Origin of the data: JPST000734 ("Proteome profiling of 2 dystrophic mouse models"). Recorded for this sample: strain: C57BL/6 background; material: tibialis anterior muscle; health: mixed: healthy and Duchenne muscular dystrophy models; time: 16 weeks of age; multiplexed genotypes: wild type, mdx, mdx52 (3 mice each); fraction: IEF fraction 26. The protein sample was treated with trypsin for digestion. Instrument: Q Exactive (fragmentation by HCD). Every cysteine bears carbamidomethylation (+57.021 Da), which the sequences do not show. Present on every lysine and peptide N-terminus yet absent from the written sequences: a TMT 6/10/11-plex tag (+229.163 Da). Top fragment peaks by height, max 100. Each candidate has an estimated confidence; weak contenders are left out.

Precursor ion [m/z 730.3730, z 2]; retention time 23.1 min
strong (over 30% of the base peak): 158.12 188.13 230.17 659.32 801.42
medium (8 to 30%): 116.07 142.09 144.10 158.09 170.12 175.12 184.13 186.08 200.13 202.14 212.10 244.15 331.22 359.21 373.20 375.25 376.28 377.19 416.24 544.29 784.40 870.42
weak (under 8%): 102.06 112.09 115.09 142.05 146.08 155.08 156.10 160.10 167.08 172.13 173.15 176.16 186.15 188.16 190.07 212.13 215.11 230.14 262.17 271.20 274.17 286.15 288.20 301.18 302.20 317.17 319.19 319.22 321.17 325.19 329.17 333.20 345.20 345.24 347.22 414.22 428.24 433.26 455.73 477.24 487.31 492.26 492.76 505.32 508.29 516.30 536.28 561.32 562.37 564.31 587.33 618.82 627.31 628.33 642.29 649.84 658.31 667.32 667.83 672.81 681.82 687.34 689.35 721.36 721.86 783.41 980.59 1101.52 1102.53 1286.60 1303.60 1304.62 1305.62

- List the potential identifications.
  EGQDPNLSSAGR - 0.99

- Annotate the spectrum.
  immonium E = 102.06, immonium R-NH3 = 112.09, y1-NH3 = 158.09, y1 = 175.12, y2-NH3 = 215.11, intact tag = 230.17, y3-NH3 = 286.15, internal PNL = 325.19, a1 = 331.22, b1 = 359.21, b2 = 416.24, y5 = 477.24, a3 = 516.30, b3 = 544.29, b4-NH3 = 642.29, b4 = 659.32, y7-NH3 = 687.34, precursor-H2O++ = 721.36, precursor-NH3++ = 721.86, y8-H2O = 783.41, y8-NH3 = 784.40, y8 = 801.42, b6 = 870.42, y11 = 1101.52, y11 13C = 1102.53

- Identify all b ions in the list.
  b1, b2, b3, b4 and b6.